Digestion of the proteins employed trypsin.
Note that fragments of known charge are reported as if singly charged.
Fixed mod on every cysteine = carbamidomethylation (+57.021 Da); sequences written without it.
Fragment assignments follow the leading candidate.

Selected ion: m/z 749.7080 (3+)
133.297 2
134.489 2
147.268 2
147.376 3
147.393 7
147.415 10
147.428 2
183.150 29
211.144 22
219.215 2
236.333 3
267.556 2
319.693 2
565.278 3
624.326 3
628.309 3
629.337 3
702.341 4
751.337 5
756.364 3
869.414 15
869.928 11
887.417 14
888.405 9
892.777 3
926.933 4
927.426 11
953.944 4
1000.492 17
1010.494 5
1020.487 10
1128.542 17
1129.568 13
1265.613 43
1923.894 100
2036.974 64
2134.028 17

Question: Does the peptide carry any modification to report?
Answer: Modifications to report: none.

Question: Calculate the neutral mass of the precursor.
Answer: From (m/z − 1.00728) × 3 we get 2246.102 Da.

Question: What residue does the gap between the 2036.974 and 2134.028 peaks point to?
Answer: Here the gap is 97.054, a match for proline (P) with its residue mass of 97.053.

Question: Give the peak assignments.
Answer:
628.31 y5
756.36 y6 +Q
887.42 y7 +M
1000.49 y8 +I
1128.54 y9 +Q
1265.61 y10 +H
869.41 y14 2+
926.93 y15 2+ +D
1923.89 y16 +A
2036.97 y17 +L
2134.03 y18 +P
211.14 b2 +LP
953.94 y16-NH3 2+
1010.49 y17-NH3 2+
183.15 a2

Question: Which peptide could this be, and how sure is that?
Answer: LPLADTSFHHQIMQNQNPR
Confidence: confident, 99%
Could also be: n/a

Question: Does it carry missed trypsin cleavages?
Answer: Missed sites: 0.

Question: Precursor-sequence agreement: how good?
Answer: The calculated value is m/z 749.7078, and the resulting error is +0.3 ppm.

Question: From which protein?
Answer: histone deacetylase (LOC113502044, A0A7E5WGG3, Trichoplusia ni), residues 39 to 57.